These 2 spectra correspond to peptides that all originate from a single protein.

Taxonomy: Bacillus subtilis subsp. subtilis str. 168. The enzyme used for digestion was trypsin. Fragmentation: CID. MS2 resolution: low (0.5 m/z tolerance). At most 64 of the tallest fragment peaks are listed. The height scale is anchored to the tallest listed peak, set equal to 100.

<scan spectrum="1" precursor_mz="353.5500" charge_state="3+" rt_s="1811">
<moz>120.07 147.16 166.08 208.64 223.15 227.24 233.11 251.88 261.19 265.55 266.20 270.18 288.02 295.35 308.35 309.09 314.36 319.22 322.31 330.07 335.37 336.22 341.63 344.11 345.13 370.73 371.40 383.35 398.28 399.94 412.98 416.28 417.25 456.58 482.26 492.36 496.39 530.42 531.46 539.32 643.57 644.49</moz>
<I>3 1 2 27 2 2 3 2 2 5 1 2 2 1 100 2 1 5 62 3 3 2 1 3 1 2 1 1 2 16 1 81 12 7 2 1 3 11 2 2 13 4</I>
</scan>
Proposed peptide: FIRILPGDK
Certainty: secure
Fragment assignments: 208.64 is y4++, 261.19 is b2, 319.22 is y3, 370.73 is b6++, 398.28 is y4-H2O, 399.94 is y7++, 416.28 is y4, 530.42 is b4, 531.46 is b4 isotope, 643.57 is b5, 644.49 is b5 isotope

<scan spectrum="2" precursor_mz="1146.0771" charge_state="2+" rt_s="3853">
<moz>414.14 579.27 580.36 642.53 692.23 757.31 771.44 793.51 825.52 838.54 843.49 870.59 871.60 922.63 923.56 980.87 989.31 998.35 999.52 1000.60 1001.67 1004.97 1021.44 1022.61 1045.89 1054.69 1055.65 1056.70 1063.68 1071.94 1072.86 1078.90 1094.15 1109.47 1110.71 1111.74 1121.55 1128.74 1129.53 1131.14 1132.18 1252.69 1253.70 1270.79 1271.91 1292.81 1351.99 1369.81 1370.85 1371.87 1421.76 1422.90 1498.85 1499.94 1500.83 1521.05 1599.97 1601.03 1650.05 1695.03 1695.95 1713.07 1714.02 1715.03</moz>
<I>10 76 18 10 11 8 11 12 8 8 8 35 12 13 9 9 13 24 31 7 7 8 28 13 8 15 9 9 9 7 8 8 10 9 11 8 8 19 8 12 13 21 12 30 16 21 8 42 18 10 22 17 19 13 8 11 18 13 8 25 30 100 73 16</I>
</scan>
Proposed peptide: AKDDVIEVEGTIVETLPNAMF
Certainty: secure
Fragment assignments: 579.27 is y5, 580.36 is y5 isotope, 642.53 is b6, 692.23 is y6, 771.44 is b7, 793.51 is y7, 870.59 is b8, 871.60 is b8 isotope, 922.63 is y8, 923.56 is y8 isotope, 998.35 is b19++, 999.52 is b9, 1000.60 is b9 isotope, 1021.44 is y9, 1022.61 is y9 isotope, 1063.68 is b20++, 1110.71 is y20++, 1252.69 is b12-H2O, 1270.79 is b12, 1271.91 is b12 isotope, 1292.81 is y12, 1369.81 is b13, 1370.85 is b13 isotope, 1421.76 is y13, 1422.90 is y13 isotope, 1498.85 is b14, 1499.94 is b14 isotope, 1521.05 is y14, 1599.97 is b15, 1601.03 is b15 isotope, 1650.05 is y15, 1695.03 is b16-H2O, 1695.95 is b16-NH3, 1713.07 is b16, 1714.02 is b16 isotope

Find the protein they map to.
Translation initiation factor IF-1 (infA, P20458).

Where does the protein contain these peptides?
AKDDVIEVEGTIVETLPNAMF (2-22), FIRILPGDK (44-52).

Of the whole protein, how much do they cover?
30/72 residues (42%).